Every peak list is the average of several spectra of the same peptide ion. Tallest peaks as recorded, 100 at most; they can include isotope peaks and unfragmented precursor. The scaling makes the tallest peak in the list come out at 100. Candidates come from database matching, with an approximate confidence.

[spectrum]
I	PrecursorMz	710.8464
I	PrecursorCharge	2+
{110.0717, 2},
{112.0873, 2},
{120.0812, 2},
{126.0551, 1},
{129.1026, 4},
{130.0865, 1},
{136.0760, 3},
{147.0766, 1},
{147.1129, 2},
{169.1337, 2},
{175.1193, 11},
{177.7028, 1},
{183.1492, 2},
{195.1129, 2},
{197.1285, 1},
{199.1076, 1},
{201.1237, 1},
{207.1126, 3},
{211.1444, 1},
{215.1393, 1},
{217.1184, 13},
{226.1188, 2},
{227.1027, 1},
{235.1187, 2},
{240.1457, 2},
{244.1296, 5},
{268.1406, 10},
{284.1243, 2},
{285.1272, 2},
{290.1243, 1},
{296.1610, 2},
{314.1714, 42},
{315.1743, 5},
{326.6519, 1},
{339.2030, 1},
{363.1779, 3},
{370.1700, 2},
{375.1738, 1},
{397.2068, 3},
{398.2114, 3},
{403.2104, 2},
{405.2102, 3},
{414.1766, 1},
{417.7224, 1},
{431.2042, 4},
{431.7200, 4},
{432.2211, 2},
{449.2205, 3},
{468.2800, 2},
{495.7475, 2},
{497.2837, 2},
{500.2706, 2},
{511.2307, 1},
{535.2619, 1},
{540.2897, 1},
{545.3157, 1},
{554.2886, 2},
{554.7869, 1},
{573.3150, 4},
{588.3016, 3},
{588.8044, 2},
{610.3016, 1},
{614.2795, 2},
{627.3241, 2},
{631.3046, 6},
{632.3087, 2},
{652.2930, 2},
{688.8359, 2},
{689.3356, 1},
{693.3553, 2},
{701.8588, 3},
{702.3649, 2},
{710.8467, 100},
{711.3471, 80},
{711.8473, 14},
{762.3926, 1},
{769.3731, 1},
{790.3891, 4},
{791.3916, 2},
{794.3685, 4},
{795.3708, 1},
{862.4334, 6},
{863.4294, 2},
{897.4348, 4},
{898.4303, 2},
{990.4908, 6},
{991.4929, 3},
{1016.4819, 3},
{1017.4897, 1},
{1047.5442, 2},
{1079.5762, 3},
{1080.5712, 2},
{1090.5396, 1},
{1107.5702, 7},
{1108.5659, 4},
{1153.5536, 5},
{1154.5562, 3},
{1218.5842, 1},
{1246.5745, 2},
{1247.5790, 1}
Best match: Q[-17.0265]RYPVYPETER
ID confidence: 0.99
Runners-up: none in contention
Mods: cyclisation to pyroglutamate on Q1
Molecular formula: C64H93N17O20
Monoisotopic mass: 1419.6783 Da
Explained intensity: 60%
Order taken from the database: Q1-R2, P4-V5, P7-E8, T9-E10
Fragment matches: 112.0873 is Imm-R-17, 136.0760 is Imm-Y, 169.1337 is int PV-28, 175.1193 is y(1), 197.1285 is int PV, 199.1076 is int PE-28, 227.1027 is int PE, 240.1457 is a(2), 268.1406 is b(2), 403.2104 is a(3), 405.2102 is y(3), 414.1766 is b(3)-17, 431.2042 is b(3), 495.7475 is y(8)^2, 511.2307 is b(4)-17, 610.3016 is b(5)-17, 614.2795 is y(5)-17, 627.3241 is b(5), 631.3046 is y(5), 632.3087 is y(5) isotope, 710.8467 is prec^2, 711.3471 is prec^2 isotope, 711.8473 is prec^2 2nd isotope, 762.3926 is a(6), 790.3891 is b(6), 791.3916 is b(6) isotope, 794.3685 is y(6), 795.3708 is y(6) isotope, 990.4908 is y(8), 991.4929 is y(8) isotope, 1016.4819 is b(8), 1017.4897 is b(8) isotope, 1153.5536 is y(9), 1154.5562 is y(9) isotope, 1218.5842 is a(10), 1246.5745 is b(10), 1247.5790 is b(10) isotope

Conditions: Sample source (organism): Escherichia coli. Ions fragmented via HCD.